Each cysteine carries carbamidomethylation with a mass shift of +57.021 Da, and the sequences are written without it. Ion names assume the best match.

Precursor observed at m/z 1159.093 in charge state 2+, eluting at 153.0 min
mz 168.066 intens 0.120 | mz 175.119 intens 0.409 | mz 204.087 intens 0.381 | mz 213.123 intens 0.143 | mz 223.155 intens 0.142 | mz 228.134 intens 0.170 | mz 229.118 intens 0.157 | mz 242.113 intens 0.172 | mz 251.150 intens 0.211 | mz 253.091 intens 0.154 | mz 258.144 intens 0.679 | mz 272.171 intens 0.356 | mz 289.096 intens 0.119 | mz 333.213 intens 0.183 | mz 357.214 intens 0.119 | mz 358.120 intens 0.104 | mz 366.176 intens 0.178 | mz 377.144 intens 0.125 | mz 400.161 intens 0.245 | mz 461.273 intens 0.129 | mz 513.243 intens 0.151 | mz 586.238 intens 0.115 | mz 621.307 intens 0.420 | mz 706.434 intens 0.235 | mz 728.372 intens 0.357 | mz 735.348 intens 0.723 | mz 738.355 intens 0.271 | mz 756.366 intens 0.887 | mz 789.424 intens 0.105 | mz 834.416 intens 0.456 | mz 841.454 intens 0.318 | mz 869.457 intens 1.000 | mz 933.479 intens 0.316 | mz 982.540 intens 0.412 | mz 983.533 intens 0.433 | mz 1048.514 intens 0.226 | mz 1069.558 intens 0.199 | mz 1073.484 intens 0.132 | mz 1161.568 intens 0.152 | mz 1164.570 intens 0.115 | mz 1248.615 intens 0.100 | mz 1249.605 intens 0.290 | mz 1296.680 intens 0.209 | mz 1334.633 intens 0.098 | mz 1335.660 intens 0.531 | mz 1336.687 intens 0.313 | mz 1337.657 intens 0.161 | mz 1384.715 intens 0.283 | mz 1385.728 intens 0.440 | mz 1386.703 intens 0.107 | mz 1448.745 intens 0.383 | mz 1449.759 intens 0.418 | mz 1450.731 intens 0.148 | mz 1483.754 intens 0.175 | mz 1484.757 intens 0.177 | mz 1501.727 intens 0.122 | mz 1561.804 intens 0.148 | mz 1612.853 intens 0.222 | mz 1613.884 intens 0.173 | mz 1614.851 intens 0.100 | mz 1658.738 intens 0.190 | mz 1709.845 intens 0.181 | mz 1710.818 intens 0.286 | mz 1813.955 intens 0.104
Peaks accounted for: 223.155 is int(HL-CO) | 229.118 is int(ID) | 251.150 is int(HL) | 253.091 is int(DH) | 258.144 is b3 | 289.096 is int(CQ) | 333.213 is y3 | 357.214 is b4 | 366.176 is int(DHL) | 400.161 is int(FDH) | 461.273 is y4 | 513.243 is int(FDHL) | 621.307 is y5 | 728.372 is a7 | 735.348 is y6 | 738.355 is b7-H2O | 756.366 is b7 | 834.416 is y7 | 841.454 is a8 | 869.457 is b8 | 933.479 is y8 | 982.540 is b9 | 1048.514 is y9 | 1069.558 is b10 | 1248.615 is y11 | 1335.660 is y12 | 1384.715 is b13 | 1385.728 is b13 iso1 | 1448.745 is y13 | 1449.759 is y13 iso1 | 1561.804 is y14
Candidates, best first:
1. TGVVFDHLISSIDVVNCQSVK (confident, 99%)
Molecular formula: C101H165N27O33S
Theoretical neutral mass: 2316.1784 Da
Share of listed intensity explained: 62%
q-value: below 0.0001
From protein: Adenylyl cyclase-associated protein (G4LVI8)
Residues: 382-402
Taxon: Schistosoma mansoni
Observed mass: 2316.171 Da
Residues whose order the peaks leave open: T1-V3, F5-H7, S11-I12, S19-K21

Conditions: This sample is of Schistosoma mansoni origin. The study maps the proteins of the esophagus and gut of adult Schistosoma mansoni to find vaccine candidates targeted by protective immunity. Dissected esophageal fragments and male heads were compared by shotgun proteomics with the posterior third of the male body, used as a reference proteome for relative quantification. Sample details: material: male posterior third (back end); time: adult, 45 days after mouse infection; sex: male. Peptides were generated by digestion with trypsin.